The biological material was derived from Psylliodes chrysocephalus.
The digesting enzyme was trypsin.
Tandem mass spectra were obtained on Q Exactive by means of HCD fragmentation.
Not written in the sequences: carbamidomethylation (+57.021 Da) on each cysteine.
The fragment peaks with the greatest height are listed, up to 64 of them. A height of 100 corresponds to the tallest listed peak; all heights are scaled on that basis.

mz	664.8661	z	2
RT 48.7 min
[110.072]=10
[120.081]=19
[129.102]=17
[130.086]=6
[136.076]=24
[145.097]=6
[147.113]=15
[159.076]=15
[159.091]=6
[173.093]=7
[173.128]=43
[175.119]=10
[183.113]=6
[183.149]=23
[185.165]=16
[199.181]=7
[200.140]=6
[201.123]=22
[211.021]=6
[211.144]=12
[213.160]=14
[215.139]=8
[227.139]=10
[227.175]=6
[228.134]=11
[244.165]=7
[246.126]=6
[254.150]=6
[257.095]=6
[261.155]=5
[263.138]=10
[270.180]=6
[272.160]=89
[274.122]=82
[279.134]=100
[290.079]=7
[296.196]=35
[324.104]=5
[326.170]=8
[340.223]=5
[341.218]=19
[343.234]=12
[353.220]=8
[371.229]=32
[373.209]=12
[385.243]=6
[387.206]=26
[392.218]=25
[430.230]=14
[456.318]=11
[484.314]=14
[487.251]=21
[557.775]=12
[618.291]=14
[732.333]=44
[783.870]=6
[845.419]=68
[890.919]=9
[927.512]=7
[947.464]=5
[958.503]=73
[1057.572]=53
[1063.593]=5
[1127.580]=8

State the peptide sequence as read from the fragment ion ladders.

Precursor (2+) at m/z 664.8661: neutral mass 1327.718 Da.

y series | from C-terminus | start H2O + H+ (19.018):
y1 147.113: +128.095 = K
y3 373.209: +226.096 = tentatively E + P, order unknown
y4 430.230: +57.021 = G
y5 487.251: +57.021 = G
y6 618.291: +131.040 = M
y7 732.333: +114.042 = N
y8 845.419: +113.086 = L/I
y9 958.503: +113.084 = L/I
y10 1057.572: +99.069 = V
Going from the last y ion to the whole peptide (MH+): 271.15 = a gap (residues unknown)

Reading from the N-terminal end, the b series starts at a proton (1.007):
b2 159.076: +158.069 = tentatively A + S, or G + T, order unknown
b3 272.160: +113.084 = L/I
b4 371.229: +99.069 = V
b5 484.314: +113.085 = L/I

Sequence with mass gaps: [158.069 Da]LVLLNMGG[226.096 Da]K. L is written for L/I.

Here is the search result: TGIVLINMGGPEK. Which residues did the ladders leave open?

158.069: TG, 158.069 by calculation
226.096: PE, 226.095 by calculation
The whole peptide comes to 1327.717 Da, against 1327.718 measured.

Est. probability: 99%
Peak assignments:
* 129.102 = y1-H2O
* 130.086 = y1-NH3
* 147.113 = y1
* 159.076 = b2
* 185.165 = internal IV-CO
* 199.181 = internal LI-CO
* 200.140 = internal IN-CO
* 213.160 = internal IV
* 227.175 = internal LI
* 228.134 = internal IN
* 244.165 = a3
* 254.150 = b3-H2O
* 270.180 = internal GIV
* 272.160 = b3
* 341.218 = internal LIN
* 343.234 = a4
* 353.220 = b4-H2O
* 371.229 = b4
* 373.209 = y3
* 430.230 = y4
* 456.318 = a5
* 484.314 = b5
* 487.251 = y5
* 618.291 = y6
* 732.333 = y7
* 845.419 = y8
* 958.503 = y9
* 1057.572 = y10